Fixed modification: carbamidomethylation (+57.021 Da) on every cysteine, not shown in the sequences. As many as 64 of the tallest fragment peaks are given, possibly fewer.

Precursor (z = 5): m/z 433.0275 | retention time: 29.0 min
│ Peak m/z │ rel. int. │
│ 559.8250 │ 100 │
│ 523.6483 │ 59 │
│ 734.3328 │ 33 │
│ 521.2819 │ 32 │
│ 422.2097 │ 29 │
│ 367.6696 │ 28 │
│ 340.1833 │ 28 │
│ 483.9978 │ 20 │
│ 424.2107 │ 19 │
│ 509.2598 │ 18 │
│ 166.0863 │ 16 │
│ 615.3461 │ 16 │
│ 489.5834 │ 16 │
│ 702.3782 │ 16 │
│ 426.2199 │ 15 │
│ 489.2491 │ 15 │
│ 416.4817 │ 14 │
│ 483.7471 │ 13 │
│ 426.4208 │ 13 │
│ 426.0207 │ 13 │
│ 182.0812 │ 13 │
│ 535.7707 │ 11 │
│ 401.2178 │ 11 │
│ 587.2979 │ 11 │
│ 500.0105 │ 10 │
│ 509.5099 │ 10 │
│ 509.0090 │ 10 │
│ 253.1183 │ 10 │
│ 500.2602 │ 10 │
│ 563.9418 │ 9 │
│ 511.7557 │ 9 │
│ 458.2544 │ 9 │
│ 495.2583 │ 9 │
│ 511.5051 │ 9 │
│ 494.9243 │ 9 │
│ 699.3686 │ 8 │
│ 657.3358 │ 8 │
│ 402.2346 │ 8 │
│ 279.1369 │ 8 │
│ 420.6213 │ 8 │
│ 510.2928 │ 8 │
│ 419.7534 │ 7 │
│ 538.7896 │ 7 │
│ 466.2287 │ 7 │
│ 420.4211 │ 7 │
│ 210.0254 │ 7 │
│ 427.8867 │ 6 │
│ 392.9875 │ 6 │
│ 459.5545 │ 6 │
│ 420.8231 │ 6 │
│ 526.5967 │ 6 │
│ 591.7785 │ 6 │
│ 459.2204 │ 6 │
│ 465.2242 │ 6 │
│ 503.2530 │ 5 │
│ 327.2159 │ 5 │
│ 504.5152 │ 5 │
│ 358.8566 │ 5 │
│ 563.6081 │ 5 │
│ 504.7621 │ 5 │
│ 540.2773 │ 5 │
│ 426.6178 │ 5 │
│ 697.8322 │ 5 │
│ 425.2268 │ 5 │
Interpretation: KTPKEAIEGHYIDKKCPF, probability 90%
PTMs: only the fixed ones
Chemical formula: C98H153N25O28S
Calculated mass: 2160.1038 Da
Precursor error: -1.2 ppm
Share of listed intensity explained: 13%
Backbone bonds with an ion: 6 of 17
From protein: Small ribosomal subunit protein uS17 N-terminal domain-containing protein (CHLRE_12g514500v5, A8JHC3)
Residues: 43-60
Order taken from the database: K1-E5, A6-I7, G9-H10, Y11-D13, K14-P17
Fragment assignments: 166.0863 = y1+; 340.1833 = y5++; 422.2097 = y10+++; 465.2242 = y11+++; 494.9243 = b13+++; 495.2583 = b13+++ isotope; 526.5967 = y13+++; 535.7707 = y8++

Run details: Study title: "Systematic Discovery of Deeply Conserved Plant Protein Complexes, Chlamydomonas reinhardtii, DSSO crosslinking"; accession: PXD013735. The sample was prepared from Chlamydomonas reinhardtii. The sample: run type: fraction series; strain: UTEX 90; material: whole-cell native extract; treatment: DSSO crosslinking (0.5 mM, 1 hour); extract: size exclusion chromatography fraction of native extract; fraction: SEC fraction 15. Peptides were produced with chymotrypsin as the protease. Instrument: Orbitrap Fusion Lumos (fragmentation by CID).